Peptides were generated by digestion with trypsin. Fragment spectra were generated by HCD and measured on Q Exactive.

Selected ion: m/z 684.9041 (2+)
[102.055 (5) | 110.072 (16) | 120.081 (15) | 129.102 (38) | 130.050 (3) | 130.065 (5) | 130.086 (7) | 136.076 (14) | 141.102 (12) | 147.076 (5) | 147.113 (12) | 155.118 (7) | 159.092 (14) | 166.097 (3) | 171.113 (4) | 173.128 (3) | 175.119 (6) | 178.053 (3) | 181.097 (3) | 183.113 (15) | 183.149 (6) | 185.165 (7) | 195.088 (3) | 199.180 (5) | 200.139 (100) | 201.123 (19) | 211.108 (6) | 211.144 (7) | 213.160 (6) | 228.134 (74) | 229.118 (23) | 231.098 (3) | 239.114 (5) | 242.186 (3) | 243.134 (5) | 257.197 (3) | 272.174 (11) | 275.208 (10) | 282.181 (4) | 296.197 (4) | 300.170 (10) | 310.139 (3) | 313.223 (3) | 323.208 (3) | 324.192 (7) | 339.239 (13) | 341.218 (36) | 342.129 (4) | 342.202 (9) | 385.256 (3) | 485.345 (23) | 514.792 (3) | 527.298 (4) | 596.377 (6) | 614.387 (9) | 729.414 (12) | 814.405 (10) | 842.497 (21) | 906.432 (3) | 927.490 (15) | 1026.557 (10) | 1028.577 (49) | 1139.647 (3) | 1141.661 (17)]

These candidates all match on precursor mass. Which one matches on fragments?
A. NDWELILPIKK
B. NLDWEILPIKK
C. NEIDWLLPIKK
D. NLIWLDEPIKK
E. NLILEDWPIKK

D
b and y ion matches: 3 for A, 5 for B, 3 for C, 12 for D and 8 for E.

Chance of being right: 90%
Peak annotations:
- 102.055: immonium E
- 129.102: y1-H2O
- 130.086: y1-NH3
- 147.113: y1
- 159.092: immonium W
- 183.149: internal PI-CO
- 200.139: a2
- 211.108: b2-NH3
- 211.144: internal PI
- 228.134: b2
- 242.186: internal IK
- 257.197: y2-H2O
- 272.174: internal IW-CO
- 275.208: y2
- 300.170: internal IW
- 313.223: a3
- 323.208: b3-H2O
- 324.192: b3-NH3
- 339.239: internal PIK
- 341.218: b3
- 342.129: internal DEP
- 485.345: y4
- 514.792: y8^2
- 527.298: b4
- 596.377: y5-H2O
- 614.387: y5
- 729.414: y6
- 842.497: y7
- 1028.577: y8
- 1141.661: y9
Likely interfering peptide: EVIVLENGELPR/2 at m/z 684.38, with y1 175.119, b2 229.118, b3 342.202, y3 385.256, y7 814.405, y8 927.490, y9 1026.557, y10 1139.647